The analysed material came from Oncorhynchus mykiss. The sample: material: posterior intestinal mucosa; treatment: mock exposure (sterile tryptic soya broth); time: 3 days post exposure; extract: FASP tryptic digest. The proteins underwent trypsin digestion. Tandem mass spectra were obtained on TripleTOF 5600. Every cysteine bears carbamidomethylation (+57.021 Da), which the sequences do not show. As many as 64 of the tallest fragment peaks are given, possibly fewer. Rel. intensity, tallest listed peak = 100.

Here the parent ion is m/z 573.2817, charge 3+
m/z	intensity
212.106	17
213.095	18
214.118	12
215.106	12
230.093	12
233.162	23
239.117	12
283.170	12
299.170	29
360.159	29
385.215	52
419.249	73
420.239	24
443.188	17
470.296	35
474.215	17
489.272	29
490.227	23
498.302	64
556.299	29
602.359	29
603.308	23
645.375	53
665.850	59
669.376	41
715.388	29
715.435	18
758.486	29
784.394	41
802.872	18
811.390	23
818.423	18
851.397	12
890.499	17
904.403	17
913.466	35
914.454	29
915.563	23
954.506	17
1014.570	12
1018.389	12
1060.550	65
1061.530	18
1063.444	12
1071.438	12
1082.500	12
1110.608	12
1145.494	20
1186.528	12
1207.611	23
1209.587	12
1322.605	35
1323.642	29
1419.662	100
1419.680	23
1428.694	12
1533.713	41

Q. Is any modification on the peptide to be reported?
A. None to report.

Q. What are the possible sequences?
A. IANPDFFEDLHPFR
Assignment confidence: 0.99

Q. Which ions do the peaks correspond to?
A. y3 419.249, y4 556.299, y5 669.376, y7 913.466, y9 1207.611, y10 1322.605, y11 1419.662, y12 1533.713, y13(2+) 802.872, b3 299.170, b10-NH3 1145.494

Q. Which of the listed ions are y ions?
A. y3, y4, y5, y7, y9, y10, y11, y12 and y13.

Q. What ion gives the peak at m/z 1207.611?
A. Peak m/z 1207.611 -> y9: the last 9 residues (FFEDLHPFR), charge 1+.

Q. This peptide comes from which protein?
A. Calnexin (A0A8C7NW13), residues 444 to 457; number of other genes with the same peptide: 5.

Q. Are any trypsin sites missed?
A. Missed sites: 0.